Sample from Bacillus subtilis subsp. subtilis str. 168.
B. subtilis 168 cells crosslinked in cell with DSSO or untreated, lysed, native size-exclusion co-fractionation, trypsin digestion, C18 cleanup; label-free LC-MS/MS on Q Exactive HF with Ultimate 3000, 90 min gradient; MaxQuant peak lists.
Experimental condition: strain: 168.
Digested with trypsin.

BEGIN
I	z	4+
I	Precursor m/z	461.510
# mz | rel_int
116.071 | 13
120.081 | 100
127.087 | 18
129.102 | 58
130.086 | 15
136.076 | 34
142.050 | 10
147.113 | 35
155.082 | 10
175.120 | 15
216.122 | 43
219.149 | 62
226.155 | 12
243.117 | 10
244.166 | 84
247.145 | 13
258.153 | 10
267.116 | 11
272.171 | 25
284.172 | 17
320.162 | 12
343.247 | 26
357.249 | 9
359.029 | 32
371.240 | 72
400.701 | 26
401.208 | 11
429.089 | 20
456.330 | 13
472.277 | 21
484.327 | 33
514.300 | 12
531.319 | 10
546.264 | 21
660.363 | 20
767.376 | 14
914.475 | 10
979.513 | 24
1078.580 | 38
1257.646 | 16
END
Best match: RTLLTESKEEAIDLPK [99%]
PTMs: none | Chemical formula: C80H139N21O28 | Theoretical neutral mass: 1842.0098 Da | Intensity explained: 38% | Organism: Bacillus subtilis | Precursor neutral mass: 1842.011 Da | Order not shown by the fragments: R1-T2, T5-K8, E9-I12
Explained peaks: 147.113 [y1]; 244.166 [y2]; 357.249 [y3]; 472.277 [y4]; 914.475 [y8]; 258.153 [b2]; 371.240 [b3]; 484.327 [b4]; 129.102 [y1-H2O]; 130.086 [y1-NH3]; 226.155 [y2-H2O]; 343.247 [a3]; 456.330 [a4]